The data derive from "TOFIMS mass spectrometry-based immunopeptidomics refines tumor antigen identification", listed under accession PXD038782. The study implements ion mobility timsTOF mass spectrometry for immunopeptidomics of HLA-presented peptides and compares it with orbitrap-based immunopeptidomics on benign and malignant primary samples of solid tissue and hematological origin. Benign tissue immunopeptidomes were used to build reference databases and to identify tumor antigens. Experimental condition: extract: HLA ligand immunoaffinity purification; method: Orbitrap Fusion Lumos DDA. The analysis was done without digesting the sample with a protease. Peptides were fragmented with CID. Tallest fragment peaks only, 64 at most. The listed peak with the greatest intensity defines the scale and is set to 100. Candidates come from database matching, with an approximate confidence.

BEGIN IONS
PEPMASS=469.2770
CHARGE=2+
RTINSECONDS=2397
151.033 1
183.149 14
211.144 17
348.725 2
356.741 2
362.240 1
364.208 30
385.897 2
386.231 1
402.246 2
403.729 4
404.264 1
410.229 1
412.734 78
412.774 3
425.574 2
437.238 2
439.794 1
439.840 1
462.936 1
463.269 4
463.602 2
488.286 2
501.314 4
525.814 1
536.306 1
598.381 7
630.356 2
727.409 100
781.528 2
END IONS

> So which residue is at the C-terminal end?
Leucine or isoleucine (L/I).

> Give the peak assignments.
402.246 -> y_3 +NRI; 501.314 -> y_4 +V; 630.356 -> y_5 +E; 727.409 -> y_6 +P; 364.208 -> y_6²⁺; 412.734 -> y_7²⁺ +P; 211.144 -> b_2 +LP; 437.238 -> b_4 +PE; 536.306 -> b_5 +V; 403.729 -> b_7²⁺ +NR; 183.149 -> a_2

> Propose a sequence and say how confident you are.
LPPEVNRI
Est. probability: 99%

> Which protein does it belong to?
Splicing factor 3B subunit 6 (SF3B6, Q9Y3B4), residues 13 to 20.

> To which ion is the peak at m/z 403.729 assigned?
m/z 403.729 is b_7²⁺: the first 7 residues (LPPEVNR), charge 2+.